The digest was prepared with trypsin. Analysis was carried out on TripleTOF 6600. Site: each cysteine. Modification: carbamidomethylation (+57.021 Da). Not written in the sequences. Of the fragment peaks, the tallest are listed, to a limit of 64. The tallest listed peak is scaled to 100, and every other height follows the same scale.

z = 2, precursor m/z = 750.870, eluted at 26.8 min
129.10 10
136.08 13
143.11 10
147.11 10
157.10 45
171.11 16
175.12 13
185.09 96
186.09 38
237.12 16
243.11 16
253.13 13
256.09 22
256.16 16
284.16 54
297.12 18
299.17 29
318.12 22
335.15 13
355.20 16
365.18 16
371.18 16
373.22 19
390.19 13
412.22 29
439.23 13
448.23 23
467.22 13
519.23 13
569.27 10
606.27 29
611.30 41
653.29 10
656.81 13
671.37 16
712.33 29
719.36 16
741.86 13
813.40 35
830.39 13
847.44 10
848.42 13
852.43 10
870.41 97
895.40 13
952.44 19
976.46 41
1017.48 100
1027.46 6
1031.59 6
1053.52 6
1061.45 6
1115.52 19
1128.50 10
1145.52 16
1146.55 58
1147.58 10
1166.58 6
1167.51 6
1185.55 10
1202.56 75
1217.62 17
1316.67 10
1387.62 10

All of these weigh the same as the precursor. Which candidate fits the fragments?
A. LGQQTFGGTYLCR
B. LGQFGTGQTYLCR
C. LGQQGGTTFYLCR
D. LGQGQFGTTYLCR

Answer: D
Matches among the b and y ions: 10 for A, 10 for B, 10 for C and 14 for D.

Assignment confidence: 0.99
Matched peaks:
- Y immonium, 136.08
- b2, 171.11
- y1, 175.12
- GQ internal, 186.09
- GQG internal, 243.11
- b3, 299.17
- y2-NH3, 318.12
- y2, 335.15
- y3, 448.23
- b5-NH3, 467.22
- y4, 611.30
- y11-H2O^2, 656.81
- y5, 712.33
- prec-H2O^2, 741.86
- y6, 813.40
- y7, 870.41
- y8, 1017.48
- y9-NH3, 1128.50
- y9, 1145.52
- b11, 1166.58
- y10-NH3, 1185.55
- y10, 1202.56
- y12, 1387.62